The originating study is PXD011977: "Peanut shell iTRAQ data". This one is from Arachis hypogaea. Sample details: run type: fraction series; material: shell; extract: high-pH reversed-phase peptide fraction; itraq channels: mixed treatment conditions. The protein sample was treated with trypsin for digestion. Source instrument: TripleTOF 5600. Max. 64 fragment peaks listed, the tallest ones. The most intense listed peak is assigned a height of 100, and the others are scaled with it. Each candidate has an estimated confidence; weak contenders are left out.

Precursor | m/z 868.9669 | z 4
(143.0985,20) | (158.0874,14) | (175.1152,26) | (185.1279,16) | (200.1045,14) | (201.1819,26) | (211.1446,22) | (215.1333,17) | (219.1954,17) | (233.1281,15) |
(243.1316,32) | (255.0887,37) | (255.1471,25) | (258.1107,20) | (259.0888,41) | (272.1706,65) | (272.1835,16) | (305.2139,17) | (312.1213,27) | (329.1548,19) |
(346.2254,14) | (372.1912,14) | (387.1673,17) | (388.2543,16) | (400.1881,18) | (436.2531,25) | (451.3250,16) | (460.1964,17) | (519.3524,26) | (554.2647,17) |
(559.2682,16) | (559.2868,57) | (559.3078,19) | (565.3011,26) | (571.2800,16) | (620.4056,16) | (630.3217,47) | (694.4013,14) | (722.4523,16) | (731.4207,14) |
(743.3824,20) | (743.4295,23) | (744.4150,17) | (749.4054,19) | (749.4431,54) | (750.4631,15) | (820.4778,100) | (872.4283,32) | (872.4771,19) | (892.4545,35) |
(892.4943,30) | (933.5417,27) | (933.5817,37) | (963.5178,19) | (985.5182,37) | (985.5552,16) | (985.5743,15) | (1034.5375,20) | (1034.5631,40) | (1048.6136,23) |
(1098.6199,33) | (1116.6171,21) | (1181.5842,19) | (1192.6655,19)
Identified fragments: y2 (272.1706), y5 (559.2868), y6 (630.3217), y9 (985.5182), y10 (1098.6199), b2 (519.3524), b4 (749.4431), b5 (820.4778), b6 (933.5417), y2-NH3 (255.1471), b4-H2O (731.4207), b8-H2O (1116.6171), internal-LNSG (372.1912), cleaved tag (305.2139)
Candidates:
1. (itraq8)-TLTEALNSGQEATAQEALELLIELAGTEPR: probable, 90%
Modified residues: an iTRAQ 8-plex tag on the N-terminus | Formula: C142[13C]7H250N39[15N]O54 | Calculated monoisotopic mass: 3471.8251 Da | Error: +3.8 ppm | Intensity explained: 34% | Backbone bonds with an ion: 9 of 29 | Measured neutral mass: 3471.838 Da